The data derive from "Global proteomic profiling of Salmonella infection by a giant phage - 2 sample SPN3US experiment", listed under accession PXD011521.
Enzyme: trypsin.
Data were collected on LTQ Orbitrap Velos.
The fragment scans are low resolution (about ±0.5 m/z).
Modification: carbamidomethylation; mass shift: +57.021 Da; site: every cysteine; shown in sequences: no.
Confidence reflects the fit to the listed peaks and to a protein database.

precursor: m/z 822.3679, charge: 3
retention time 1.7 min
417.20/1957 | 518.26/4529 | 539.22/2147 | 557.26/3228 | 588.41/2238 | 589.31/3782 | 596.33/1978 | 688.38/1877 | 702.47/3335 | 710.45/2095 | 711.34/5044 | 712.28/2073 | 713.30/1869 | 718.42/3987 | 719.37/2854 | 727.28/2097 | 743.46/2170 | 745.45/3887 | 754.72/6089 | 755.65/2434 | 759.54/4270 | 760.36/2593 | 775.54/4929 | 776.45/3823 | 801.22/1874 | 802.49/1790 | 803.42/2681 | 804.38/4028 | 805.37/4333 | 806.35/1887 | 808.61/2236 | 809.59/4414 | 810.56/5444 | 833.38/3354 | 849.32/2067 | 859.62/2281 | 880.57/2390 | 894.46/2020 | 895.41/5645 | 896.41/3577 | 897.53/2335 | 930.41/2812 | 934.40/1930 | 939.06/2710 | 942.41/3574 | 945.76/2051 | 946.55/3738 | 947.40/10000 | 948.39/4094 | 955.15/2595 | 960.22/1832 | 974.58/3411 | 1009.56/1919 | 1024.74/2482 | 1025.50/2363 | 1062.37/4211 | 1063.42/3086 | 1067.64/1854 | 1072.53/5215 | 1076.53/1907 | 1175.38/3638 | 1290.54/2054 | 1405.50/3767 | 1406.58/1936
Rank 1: ELAGWMCDVLDN(deam)INDEATIER
Match confidence: 0.60
Lower-ranked matches: ELAGWMCDVLDNIN(deam)DEATIER (prob. 0.35)
Too few site-determining ions to place the modification firmly.
Precursor neutral mass: 2464.082 Da
Marked peaks for the leading candidate: 947.40 [y8+], 1072.53 [b19-H2O++], 518.26 [y4+], 809.59 [y14++], 1062.37 [b9+], 948.39 [y8+ M+1], 718.42 [y6+], 589.31 [y5+], 1405.50 [b12+], 1175.38 [y10+ or b10+], 974.58 [b17++], 833.38 [y7+], 702.47 [y12++], 557.26 [b5+], 1063.42 [b9+ M+1], 939.06 [b16++], 955.15 [y16++], 1024.74 [b18++], 880.57 [y15-H2O++], 588.41 [y10++ or b10++], 539.22 [b5-H2O+], 1290.54 [y11+ or b11+], 417.20 [y3+], 1406.58 [b12+ M+1], 1076.53 [y18++], 688.38 [b6+], 1067.64 [y18-H2O++]